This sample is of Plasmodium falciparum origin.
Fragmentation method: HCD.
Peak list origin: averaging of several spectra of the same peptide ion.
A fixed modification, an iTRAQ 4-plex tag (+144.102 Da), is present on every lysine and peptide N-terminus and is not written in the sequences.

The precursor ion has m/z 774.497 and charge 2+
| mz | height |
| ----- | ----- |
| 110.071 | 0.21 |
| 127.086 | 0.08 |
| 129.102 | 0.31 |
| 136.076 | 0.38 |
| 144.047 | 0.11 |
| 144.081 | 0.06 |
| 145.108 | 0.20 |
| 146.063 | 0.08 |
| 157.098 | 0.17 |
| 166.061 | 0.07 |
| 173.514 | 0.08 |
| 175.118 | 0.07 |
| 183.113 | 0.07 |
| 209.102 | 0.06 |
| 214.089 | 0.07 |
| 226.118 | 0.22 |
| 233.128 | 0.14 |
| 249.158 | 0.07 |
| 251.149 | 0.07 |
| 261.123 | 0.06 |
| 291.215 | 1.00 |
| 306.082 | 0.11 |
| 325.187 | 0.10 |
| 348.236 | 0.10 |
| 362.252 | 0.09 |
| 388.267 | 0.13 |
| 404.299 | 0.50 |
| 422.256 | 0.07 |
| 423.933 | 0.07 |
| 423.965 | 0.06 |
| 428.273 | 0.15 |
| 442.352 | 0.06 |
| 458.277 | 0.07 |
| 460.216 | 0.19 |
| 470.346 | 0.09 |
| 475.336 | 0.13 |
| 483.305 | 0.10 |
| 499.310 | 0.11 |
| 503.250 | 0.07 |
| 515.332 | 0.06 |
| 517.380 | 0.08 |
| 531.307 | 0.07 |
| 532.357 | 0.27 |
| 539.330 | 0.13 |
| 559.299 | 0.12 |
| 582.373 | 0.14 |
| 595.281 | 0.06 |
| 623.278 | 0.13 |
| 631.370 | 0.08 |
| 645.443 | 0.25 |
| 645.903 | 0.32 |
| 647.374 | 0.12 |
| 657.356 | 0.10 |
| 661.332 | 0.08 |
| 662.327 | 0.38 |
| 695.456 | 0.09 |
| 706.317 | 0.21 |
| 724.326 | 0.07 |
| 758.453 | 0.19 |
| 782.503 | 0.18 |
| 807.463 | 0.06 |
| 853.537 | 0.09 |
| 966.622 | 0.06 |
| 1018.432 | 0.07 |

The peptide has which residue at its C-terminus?
That is lysine (K).

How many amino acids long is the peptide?
Peptide length = 12 residues.

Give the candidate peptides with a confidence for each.
1) LPQVLAHLGALK - confident, 99%

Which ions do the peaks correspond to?
291.215 = y1, 404.299 = y2, 645.903 = y11²⁺, 532.357 = y4, 645.443 = y5, 110.071 = immonium H, 145.108 = whole tag, 782.503 = y6, 582.373 = b4, 475.336 = y3, 483.305 = b3, 325.187 = PQV internal, 853.537 = y7, 695.456 = b5, 515.332 = y4-NH3, 966.622 = y8